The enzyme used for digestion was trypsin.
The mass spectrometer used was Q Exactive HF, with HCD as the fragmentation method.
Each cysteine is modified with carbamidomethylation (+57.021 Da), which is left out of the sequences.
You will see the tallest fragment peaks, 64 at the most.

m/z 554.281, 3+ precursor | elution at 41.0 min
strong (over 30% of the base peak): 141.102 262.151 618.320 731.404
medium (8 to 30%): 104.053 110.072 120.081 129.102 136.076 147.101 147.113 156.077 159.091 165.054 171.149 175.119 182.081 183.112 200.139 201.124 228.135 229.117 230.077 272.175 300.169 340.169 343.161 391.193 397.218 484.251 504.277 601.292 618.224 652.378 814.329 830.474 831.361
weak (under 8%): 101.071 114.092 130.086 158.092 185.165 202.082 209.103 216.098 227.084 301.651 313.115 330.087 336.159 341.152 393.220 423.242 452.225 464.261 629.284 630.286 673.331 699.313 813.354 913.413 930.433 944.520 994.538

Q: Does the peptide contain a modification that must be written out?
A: No modifications to list.

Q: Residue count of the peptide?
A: Length: 14 residues.

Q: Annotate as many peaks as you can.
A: 175.119 = y1 +R | 262.151 = y2 +S | 391.193 = y3 +E | 504.277 = y4 +I | 618.320 = y5 +N | 731.404 = y6 +I | 830.474 = y7 +V | 944.520 = y8 +N | 300.169 = b2 +LW | 630.286 = b5 +DNT | 831.361 = b7 +SN | 930.433 = b8 +V | 158.092 = y1-NH3 | 601.292 = y5-NH3 | 699.313 = b6-H2O | 813.354 = b7-H2O | 814.329 = b7-NH3 | 913.413 = b8-NH3 | 272.175 = a2 | 200.139 = IN-CO internal | 202.082 = SN internal | 216.098 = NT internal | 228.135 = IN internal | 230.077 = DN internal | 159.091 = imm(W)

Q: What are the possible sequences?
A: LWDNTSNVINIESR (99%)

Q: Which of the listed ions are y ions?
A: y1, y2, y3, y4, y5, y6, y7 and y8.

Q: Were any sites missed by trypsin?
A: The peptide contains none.

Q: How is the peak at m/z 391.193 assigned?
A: The annotation at m/z 391.193 is y3, which stands for the last 3 residues (ESR), charge 1+.

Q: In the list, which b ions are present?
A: b2, b5, b7 and b8.